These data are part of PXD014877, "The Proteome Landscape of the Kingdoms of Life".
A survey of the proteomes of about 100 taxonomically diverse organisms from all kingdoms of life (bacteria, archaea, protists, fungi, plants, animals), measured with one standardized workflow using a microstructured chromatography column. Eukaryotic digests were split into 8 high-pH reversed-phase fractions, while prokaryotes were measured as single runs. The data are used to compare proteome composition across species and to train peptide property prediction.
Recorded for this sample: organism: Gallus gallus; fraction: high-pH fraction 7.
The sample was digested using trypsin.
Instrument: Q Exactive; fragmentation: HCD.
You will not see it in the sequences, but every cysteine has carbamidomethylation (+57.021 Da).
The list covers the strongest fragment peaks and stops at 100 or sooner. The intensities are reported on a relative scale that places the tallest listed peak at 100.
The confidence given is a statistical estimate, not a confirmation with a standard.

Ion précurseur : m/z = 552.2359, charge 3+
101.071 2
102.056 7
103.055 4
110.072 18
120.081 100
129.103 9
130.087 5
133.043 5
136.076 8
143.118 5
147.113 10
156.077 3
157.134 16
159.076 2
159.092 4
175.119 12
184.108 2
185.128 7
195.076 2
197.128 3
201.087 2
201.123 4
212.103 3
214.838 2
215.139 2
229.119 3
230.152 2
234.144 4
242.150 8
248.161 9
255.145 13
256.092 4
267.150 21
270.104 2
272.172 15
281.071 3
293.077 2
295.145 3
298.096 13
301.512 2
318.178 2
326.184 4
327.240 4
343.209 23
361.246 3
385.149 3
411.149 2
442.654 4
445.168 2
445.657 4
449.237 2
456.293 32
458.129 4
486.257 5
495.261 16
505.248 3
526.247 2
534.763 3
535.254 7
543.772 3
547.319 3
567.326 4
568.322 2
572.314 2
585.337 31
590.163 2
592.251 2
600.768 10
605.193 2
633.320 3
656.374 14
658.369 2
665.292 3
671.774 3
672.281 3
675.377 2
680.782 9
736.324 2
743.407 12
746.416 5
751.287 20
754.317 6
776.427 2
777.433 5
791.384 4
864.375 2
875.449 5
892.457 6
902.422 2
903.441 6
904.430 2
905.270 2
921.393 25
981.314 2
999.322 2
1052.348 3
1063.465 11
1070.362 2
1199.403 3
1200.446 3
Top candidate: FFCHCCSAEIAPR (0.99)
Monoisotopic mass: 1653.6850 Da
Mass error: +0.5 ppm
Intensity explained: 61%
Backbone bonds with an ion: 12 of 12
Protein match: E3 ubiquitin-protein ligase RNF126 (RNF126, A0A1D5NZC4)
Protein positions: 84-96
Organism: Gallus gallus
Neutral mass: 1653.686 Da
Order taken from the database: none
Peaks accounted for:
  102.056 immonium E
  110.072 immonium H
  120.081 immonium F
  133.043 immonium C(cam)
  157.134 int IA-CO
  159.076 int SA
  175.119 y1
  185.128 int IA
  201.087 int AE
  255.145 y2-NH3
  267.150 a2
  270.104 int CH-CO
  272.172 y2
  295.145 b2
  298.096 int CH
  326.184 y3-NH3
  343.209 y3
  445.168 int FCH
  456.293 y4
  458.129 int CHC
  567.326 y5-H2O
  585.337 y5
  592.251 y10-NH3++
  600.768 y10++
  605.193 int FCHC
  656.374 y6
  671.774 y11-H2O++
  672.281 y11-H2O++ iso1
  680.782 y11++
  743.407 y7
  754.317 y12++
  903.441 y8
  981.314 b7-H2O
  999.322 b7
  1052.348 b8-H2O
  1063.465 y9
  1070.362 b8
  1199.403 b9